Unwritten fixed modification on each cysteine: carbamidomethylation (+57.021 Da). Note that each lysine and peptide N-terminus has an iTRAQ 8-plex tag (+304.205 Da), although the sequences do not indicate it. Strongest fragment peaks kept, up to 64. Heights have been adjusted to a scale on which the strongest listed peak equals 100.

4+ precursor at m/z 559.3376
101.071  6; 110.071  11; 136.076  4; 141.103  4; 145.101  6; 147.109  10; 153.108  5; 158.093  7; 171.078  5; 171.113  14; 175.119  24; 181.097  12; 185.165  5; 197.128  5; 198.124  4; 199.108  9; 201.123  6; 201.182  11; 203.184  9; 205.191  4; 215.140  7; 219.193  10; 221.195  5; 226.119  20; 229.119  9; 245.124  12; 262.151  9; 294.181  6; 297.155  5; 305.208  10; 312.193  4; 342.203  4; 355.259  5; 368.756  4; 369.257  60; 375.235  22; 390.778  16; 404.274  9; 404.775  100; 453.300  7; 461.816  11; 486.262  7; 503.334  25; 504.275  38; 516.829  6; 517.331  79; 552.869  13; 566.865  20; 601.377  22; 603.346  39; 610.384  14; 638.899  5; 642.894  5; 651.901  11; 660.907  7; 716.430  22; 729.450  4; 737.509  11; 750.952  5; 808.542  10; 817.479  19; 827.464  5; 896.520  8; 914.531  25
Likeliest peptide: KAPQVSTPTLVEISR
Estimated confidence: firm
Next best: none in contention
Modifications: only the fixed ones
Chemical formula: C85[13C]14H172N26[15N]2O29
Precursor mass error: -1.9 ppm
Intensity explained: 77%
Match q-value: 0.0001
Observed mass: 2233.321 Da
Order taken from the database: none
Peak identities:
| m/z | ion |
|---|---|
| 175.119 | y1 |
| 262.151 | y2 |
| 375.235 | y3 |
| 504.275 | y4 |
| 603.346 | y5 |
| 716.430 | y6 |
| 817.479 | y7 |
| 914.531 | y8 |
| 737.509 | b1 |
| 369.257 | b1^2 |
| 808.542 | b2 |
| 404.775 | b2^2 |
| 453.300 | b3^2 |
| 517.331 | b4^2 |
| 566.865 | b5^2 |
| 610.384 | b6^2 |
| 660.907 | b7^2 |
| 158.093 | y1-NH3 |
| 245.124 | y2-NH3 |
| 486.262 | y4-H2O |
| 896.520 | y8-H2O |
| 601.377 | b6-H2O^2 |
| 651.901 | b7-H2O^2 |
| 750.952 | b9-H2O^2 |
| 171.113 | TP-CO internal |
| 181.097 | TP-H2O internal |
| 197.128 | TL-H2O internal |
| 198.124 | PQ-CO internal |
| 199.108 | TP internal |
| 201.123 | IS internal |
| 215.140 | TL internal |
| 226.119 | PQ internal |
| 229.119 | VE internal |
| 294.181 | PTL-H2O internal |
| 297.155 | APQ internal |
| 312.193 | PTL internal |
| 342.203 | LVE internal |
| 101.071 | Imm-Q |

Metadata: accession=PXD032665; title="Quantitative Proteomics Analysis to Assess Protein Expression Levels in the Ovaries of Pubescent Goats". The analysed material came from Capra hircus. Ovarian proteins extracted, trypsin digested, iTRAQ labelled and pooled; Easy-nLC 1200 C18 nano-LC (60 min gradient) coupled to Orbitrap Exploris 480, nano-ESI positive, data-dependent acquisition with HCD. Sample details: strain: Anhui white goat; material: ovary; itraq mix: prepubertal and pubertal ovaries. The protease here was trypsin.